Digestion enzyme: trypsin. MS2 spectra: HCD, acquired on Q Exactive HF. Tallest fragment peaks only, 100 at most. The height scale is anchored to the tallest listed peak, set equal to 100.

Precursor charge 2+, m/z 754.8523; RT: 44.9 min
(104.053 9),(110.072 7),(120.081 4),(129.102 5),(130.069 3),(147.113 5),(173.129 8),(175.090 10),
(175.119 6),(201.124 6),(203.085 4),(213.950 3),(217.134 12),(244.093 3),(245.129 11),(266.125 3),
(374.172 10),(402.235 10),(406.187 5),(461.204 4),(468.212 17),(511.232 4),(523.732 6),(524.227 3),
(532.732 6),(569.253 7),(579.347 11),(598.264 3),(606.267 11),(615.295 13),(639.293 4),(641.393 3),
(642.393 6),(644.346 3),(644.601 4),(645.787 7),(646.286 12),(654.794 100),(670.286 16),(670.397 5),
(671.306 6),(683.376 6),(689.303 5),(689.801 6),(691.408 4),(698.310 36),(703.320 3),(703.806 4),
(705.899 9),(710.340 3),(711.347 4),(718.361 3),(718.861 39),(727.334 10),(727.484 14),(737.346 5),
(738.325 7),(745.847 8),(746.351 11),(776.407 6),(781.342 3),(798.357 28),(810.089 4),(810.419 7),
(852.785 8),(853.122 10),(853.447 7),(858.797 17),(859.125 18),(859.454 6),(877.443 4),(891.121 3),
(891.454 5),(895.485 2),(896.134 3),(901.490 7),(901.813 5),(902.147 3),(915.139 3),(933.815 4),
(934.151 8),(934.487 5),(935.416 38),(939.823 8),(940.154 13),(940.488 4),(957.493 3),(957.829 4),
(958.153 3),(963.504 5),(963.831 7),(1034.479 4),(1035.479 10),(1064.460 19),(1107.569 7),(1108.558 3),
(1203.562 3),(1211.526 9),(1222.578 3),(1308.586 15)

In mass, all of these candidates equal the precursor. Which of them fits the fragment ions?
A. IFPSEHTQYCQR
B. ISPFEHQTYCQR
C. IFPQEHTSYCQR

B, peptide ISPFEHQTYCQR.

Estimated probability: 99%
Identified fragments:
mz,ion
110.072,immonium H
120.081,immonium F
173.129,a(2)
175.119,y(1)
201.124,b(2)
217.134,int PF-CO
245.129,int PF
266.125,int HQ
374.172,int PFE
406.187,y(3)
461.204,int SPFE
468.212,y(7)++
511.232,int PFEH
523.732,y(8)-H2O++
532.732,y(8)++
569.253,y(4)
606.267,y(9)++
639.293,int PFEHQ
645.787,y(10)-H2O++
646.286,y(10)-NH3++
654.794,y(10)++
689.303,y(11)-H2O++
689.801,y(11)-NH3++
698.310,y(11)++
711.347,b(6)
745.847,precursor-H2O++
746.351,precursor-H2O++ isotope
798.357,y(6)
935.416,y(7)
1064.460,y(8)
1211.526,y(9)
1308.586,y(10)